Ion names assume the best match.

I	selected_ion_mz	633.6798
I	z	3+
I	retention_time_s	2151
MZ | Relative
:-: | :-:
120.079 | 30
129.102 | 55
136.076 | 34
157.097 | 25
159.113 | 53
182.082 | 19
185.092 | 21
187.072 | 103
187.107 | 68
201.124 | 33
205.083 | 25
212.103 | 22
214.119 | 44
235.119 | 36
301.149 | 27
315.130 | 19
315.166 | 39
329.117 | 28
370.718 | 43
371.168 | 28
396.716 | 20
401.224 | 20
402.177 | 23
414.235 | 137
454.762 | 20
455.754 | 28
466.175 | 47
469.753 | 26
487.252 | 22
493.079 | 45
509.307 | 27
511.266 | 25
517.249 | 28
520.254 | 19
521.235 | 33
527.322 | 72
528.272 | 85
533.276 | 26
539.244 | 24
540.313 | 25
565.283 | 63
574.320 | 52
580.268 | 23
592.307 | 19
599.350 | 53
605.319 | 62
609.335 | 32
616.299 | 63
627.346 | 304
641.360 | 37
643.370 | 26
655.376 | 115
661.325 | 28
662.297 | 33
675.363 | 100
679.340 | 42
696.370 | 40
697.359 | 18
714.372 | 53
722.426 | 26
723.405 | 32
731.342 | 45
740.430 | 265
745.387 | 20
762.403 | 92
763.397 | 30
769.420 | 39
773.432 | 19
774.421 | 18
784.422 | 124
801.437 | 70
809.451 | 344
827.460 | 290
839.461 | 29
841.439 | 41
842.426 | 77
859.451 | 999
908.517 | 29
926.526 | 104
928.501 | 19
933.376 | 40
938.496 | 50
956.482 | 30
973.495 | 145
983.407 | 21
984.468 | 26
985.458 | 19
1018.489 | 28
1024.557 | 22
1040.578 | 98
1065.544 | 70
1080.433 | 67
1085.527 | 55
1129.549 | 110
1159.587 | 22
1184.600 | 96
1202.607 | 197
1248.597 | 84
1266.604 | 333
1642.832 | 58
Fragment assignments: b3(2+) (157.10), int SV-28 (159.11), b2 (185.09), y2-18 (187.07), int SV (187.11), int TV (201.12), y2 (205.08), int NP (212.10), b4(2+) (214.12), int SVN (301.15), y3-18 (315.13), int NTV (315.17), b7(2+) (370.72), b8(2+) (414.24), b9-18(2+) (454.76), y9(2+) (487.25), int PSTKL (527.32), b5 (528.27), int PKNTV (540.31), y5 (574.32), a6 (599.35), b6-18 (609.34), b6 (627.35), int PSTKLQ (655.38), y6 (675.36), b7-18 (722.43), b7-17 (723.41), b7 (740.43), y7 (762.40), b8-18 (809.45), b8 (827.46), b16-17(2+) (839.46), y8-18 (841.44), y8-17 (842.43), y8 (859.45), b9-18 (908.52), b9 (926.53), y9 (973.50), b10 (1040.58), y11 (1159.59)
Candidate sequences:
* SPKNTVISVNPSTKLQEG (0.99)
Formula: C81H139N23O29; Theoretical neutral mass: 1898.0109 Da; Error: +3.5 ppm; Protein match: Vascular cell adhesion protein 1 (VCAM1, P19320); Location: 222-239; Organism: Homo sapiens; Neutral mass: 1898.018 Da; Residues whose order the peaks leave open: S1-P2, K14-Q16, E17-G18

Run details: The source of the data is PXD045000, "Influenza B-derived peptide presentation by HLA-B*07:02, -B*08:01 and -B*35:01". Organism(s): Homo sapiens. Conditions of this sample: strain: C1R.B*35:01; material: B-lymphoblastoid cells; genotype: transfected with HLA-B*35:01; treatment: uninfected; extract: HLA class I peptides immunopurified with W6/32 antibody; fraction: pool 4. There was no protease digestion in this experiment. Acquired on Q Exactive.